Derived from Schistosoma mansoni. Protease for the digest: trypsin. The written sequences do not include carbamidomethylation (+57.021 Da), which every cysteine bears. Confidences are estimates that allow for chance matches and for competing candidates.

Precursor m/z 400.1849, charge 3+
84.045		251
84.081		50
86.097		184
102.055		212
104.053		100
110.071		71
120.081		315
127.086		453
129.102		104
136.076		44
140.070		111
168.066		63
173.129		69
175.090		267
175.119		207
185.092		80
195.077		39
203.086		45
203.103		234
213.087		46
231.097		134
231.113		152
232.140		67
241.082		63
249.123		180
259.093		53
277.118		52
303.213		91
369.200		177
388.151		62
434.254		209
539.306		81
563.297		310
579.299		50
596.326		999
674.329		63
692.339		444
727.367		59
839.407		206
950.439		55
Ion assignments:
175.12,y1
303.21,y2
434.25,y3
563.30,y4
692.34,y5
839.41,y6
231.10,b2
674.33,y5-H2O
950.44,y7-H2O
213.09,b2-H2O
203.10,a2
84.05,immonium E-H2O
84.08,immonium K-NH3
102.06,immonium E
104.05,immonium M
120.08,immonium F
Top hit: TEEFEEMKR
Certainty: secure
Mods: none | Chemical formula: C50H79N13O19S | Monoisotopic mass: 1197.5336 Da | Mass error: -0.6 ppm | Explained intensity: 45% | Cleavages seen: 7 of 8 | Measured neutral mass: 1197.533 Da | Stretches of unproven order: T1-E2